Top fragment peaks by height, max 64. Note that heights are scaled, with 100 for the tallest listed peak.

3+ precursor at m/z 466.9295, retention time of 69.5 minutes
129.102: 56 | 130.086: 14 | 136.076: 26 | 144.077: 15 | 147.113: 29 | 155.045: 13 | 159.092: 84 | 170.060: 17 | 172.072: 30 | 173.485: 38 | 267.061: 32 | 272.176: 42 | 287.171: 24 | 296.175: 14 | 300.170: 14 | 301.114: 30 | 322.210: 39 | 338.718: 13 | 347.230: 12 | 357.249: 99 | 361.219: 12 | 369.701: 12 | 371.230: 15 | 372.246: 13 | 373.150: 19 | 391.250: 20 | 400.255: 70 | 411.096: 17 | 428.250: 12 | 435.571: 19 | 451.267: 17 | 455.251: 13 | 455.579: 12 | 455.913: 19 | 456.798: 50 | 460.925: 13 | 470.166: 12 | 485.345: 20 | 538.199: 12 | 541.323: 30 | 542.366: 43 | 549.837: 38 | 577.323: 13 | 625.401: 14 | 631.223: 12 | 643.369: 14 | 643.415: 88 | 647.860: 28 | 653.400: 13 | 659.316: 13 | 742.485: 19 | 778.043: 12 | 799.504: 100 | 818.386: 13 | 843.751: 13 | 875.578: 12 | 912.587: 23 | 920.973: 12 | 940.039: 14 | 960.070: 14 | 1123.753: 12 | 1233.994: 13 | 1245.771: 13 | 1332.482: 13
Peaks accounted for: 147.11: y1+ | 357.25: y3+ | 485.35: y4+ | 542.37: y5+ | 643.42: y6+ | 322.21: y6++ | 742.49: y7+ | 799.50: y8+ | 400.26: y8++ | 912.59: y9+ | 456.80: y9++ | 549.84: y10++ | 172.07: b2+ | 301.11: b3+ | 129.10: y1-H2O+ | 130.09: y1-NH3+ | 625.40: y6-H2O+ | 391.25: y8-H2O++ | 541.32: y10-NH3++ | 155.05: b2-NH3+ | 470.17: b4-NH3+ | 144.08: a2+ | 460.93: precursor-H2O+++ | 272.18: int WL-CO | 287.17: int TGK | 300.17: int WL | 371.23: int LGVT | 373.15: int GEW | 159.09: immonium W
Best candidate: NGEWLGVTGKPLK (0.99)
Formula: C64H103N17O18
Backbone bonds with an ion: 10 of 12
Protein match: Glucose-6-phosphate isomerase (CHLRE_03g175400v5, A8IE23)
Species: Chlamydomonas reinhardtii
Measured neutral mass: 1397.767 Da
Stretches of unproven order: N1-G2, P11-L12

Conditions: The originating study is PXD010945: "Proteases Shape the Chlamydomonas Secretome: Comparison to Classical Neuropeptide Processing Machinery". Sampled organism(s): Chlamydomonas reinhardtii. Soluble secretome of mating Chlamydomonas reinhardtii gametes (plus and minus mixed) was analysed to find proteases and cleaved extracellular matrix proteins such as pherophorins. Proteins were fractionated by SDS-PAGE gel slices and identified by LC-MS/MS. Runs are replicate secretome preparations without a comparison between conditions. Experimental condition: material: soluble secretome of mating gametes; extract: SDS-PAGE gel slice, tryptic digest. Proteins were subjected to digestion with trypsin. Spectrometer: Orbitrap Fusion.